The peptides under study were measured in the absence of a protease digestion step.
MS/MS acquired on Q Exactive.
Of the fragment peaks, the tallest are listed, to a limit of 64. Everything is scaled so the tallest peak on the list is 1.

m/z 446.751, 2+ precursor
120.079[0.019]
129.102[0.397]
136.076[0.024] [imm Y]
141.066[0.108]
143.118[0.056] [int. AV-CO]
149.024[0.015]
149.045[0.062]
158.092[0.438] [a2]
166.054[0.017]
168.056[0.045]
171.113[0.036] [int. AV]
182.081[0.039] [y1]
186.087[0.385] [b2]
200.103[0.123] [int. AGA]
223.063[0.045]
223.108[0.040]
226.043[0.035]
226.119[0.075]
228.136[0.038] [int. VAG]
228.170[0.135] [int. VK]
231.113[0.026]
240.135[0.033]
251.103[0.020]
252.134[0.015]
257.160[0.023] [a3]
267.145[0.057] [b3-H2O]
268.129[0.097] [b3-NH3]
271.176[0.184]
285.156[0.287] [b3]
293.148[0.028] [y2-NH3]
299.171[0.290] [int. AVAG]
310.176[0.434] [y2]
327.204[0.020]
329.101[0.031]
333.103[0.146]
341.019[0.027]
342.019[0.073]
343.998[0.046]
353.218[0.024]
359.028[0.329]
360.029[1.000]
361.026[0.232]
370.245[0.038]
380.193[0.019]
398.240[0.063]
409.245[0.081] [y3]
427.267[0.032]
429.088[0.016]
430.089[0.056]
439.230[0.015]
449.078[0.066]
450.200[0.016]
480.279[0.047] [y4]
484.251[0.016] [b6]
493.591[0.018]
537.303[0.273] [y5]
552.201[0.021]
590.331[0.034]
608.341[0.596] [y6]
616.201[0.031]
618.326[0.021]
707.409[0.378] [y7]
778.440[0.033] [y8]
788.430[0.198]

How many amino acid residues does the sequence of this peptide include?
Residue count: 9.

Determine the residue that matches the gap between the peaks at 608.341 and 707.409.
Gap: 99.068 | Match: valine (V) | Residue mass: 99.068

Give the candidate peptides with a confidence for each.
NAVAGAVKY - confident, 99%

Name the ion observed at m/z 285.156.
Peak at m/z 285.156, assigned b3: the first 3 residues (NAV), charge 1+.

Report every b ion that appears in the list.
b2, b3 and b6.

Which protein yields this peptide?
Nuclear pore complex protein Nup160 (NUP160, Q12769), residues 71 to 79.

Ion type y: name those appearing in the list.
y1, y2, y3, y4, y5, y6, y7 and y8.